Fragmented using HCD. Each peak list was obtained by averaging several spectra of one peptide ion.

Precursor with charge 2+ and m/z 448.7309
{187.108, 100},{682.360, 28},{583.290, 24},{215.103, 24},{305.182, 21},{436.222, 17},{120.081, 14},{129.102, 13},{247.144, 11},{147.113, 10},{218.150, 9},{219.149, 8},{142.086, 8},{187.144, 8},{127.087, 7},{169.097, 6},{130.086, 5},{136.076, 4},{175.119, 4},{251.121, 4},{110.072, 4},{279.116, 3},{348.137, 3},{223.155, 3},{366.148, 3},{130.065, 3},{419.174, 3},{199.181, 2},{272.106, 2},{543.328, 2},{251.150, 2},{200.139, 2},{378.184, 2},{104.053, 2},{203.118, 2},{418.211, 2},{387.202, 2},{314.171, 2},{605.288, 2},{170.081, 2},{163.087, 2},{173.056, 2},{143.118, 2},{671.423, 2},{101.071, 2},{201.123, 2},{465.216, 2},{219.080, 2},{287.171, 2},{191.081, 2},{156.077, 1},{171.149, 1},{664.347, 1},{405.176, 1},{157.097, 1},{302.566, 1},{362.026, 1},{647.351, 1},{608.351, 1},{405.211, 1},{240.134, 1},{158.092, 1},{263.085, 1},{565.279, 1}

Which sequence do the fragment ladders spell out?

Charge 2+ and m/z 448.7309 put the neutral mass of the precursor at 895.447 Da.

y series, read from the C-terminus, starting from water plus a proton (19.018):
y1 147.113: +128.095 = K
y2 218.150: +71.037 = A
y3 305.182: +87.032 = S
y4 436.222: +131.040 = M
y5 583.290: +147.068 = F
y6 682.360: +99.070 = V
Gap between the last y ion and the whole peptide (MH+): 214.09 = tentatively D + V, order unknown

Stepping through the b ions from the N-terminus, beginning from a proton (1.007):
b2 215.103: +214.096 = tentatively D + V, order unknown
b3 314.171: +99.068 = V

That gives <gap 214.096>VFMSAK; these steps do not settle the rest.

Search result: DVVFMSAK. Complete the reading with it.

214.096 Da is DV, whose residues add up to 214.095.
Peptide mass: 895.447 Da (calculated).

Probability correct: 99%
Assigned peaks:
104.053,immonium M
120.081,immonium F
129.102,y1-H2O
130.086,y1-NH3
147.113,y1
187.108,a2
191.081,int. MS-CO
200.139,y2-H2O
201.123,y2-NH3
215.103,b2
218.150,y2
219.080,int. MS
219.149,int. VF-CO
247.144,int. VF
251.121,int. FM-CO
279.116,int. FM
287.171,y3-H2O
305.182,y3
314.171,b3
348.137,int. FMS-H2O
366.148,int. FMS
378.184,int. VFM
418.211,y4-H2O
436.222,y4
465.216,int. VFMS
565.279,y5-H2O
583.290,y5
664.347,y6-H2O
682.360,y6